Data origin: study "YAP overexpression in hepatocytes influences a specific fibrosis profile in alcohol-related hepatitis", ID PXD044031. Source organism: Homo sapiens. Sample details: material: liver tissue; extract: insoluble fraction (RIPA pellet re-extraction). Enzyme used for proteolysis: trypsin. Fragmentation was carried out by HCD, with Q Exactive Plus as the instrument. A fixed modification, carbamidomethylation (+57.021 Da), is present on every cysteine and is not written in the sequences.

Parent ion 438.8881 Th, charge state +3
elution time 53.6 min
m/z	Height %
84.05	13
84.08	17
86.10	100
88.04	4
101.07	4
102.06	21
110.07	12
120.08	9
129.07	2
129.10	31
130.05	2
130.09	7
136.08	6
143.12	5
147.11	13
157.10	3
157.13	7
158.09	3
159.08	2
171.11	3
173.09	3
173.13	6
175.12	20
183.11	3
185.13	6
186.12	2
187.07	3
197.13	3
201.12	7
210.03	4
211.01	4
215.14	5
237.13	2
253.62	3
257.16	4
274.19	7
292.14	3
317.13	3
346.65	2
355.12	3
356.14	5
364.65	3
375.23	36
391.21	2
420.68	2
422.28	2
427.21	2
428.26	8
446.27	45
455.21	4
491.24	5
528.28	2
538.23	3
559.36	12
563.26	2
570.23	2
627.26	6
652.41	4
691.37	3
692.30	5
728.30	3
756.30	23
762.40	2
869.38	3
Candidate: M[+15.9949]AHVDGELATVR (almost certain, 99%)
Chemical formula: C54H91N17O19S
Theoretical neutral mass: 1313.6398 Da
Bonds covered: 9 of 11
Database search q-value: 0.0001
Measured neutral mass: 1313.642 Da
Residues whose order the peaks leave open: M1-H3
Identified fragments:
86.10: L/I immonium
446.27: y4
375.23: y3
756.30: b7
102.06: E immonium
175.12: y1
84.05: E-H2O immonium
110.07: H immonium
559.36: y5
428.26: y4-H2O
274.19: y2
201.12: int(TV)
157.13: int(LA-CO)
173.13: int(TV-CO)
627.26: b6
185.13: int(LA)
356.14: b3
692.30: b7-CH4SO
455.21: b4
257.16: y2-NH3
88.04: D immonium
869.38: b8
158.09: y1-NH3
728.30: a7
187.07: int(GE)
292.14: b3-CH4SO
173.09: int(AT)
183.11: int(TV-H2O)
159.08: int(GE-CO)
391.21: b4-CH4SO
563.26: b6-CH4SO
570.23: b5
427.21: a4
237.13: int(HV)